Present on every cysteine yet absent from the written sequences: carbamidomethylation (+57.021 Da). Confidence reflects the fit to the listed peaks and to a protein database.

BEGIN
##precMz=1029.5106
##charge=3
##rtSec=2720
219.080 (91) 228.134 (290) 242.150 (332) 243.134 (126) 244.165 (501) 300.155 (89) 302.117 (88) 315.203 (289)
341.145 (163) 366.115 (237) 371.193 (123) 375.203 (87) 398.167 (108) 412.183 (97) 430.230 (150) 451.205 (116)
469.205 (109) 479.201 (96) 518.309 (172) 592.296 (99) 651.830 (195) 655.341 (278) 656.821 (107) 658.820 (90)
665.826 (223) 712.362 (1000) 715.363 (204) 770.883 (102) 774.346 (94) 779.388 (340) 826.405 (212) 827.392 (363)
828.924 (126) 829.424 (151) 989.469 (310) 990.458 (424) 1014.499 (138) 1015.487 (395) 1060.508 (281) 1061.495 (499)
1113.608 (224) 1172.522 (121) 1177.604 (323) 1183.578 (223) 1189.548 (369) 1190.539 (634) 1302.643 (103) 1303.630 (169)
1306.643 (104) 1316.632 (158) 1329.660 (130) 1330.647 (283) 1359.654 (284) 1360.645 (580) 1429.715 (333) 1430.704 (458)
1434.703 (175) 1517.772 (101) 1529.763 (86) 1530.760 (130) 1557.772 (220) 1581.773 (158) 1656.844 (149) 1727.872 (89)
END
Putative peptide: LQ[+0.9840]TNVYSHAPAFVQVAGIEAYNGPQDAPK
Est. probability: 55%
Runners-up: LQTN[+0.9840]VYSHAPAFVQVAGIEAYNGPQDAPK (confidence 40%)
Protein match: Aminotransferase (COPRO5265_1194, B5Y9Q5) | Species: Coprothermobacter proteolyticus | Measured neutral mass: 3085.510 Da
Fragment ions for the leading candidate: {"y2": 244.165, "y3": 315.203, "y4": 430.230, "y6": 655.341, "y7": 712.362, "y8": 826.405, "y9": 989.469, "y10": 1060.508, "y11": 1189.548, "y12": 1302.643, "y13": 1359.654, "y14": 1430.704, "y15": 1529.763, "y16^2": 829.424, "b2": 243.134, "b9": 1015.487, "b11": 1183.578, "b11^2": 592.296, "b12": 1330.647, "b12^2": 665.826, "b13": 1429.715, "b13^2": 715.363, "b14": 1557.772, "b14^2": 779.388, "b15": 1656.844, "b15^2": 828.924, "b16": 1727.872, "y11-NH3": 1172.522, "y25-NH3^2": 1306.643, "b12-H2O^2": 656.821, "b14-NH3^2": 770.883, "int. VQ": 228.134, "int. AGI": 242.150, "int. GIE": 300.155, "int. PQD": 341.145, "int. AGIE": 371.193, "int. FVQ": 375.203, "int. GPQD": 398.167, "int. PQDA": 412.183, "y15 isotope": 1530.760}

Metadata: Sample details: organism: SEM1b microbial consortium (Ruminiclostridium thermocellum, Coprothermobacter proteolyticus, Methanothermobacter thermautotrophicus and others); material: cells from culture; medium: spruce cellulose medium; time: 23 h. Proteolytic enzyme: trypsin. Instrument used: Q Exactive. Fragmentation used: HCD.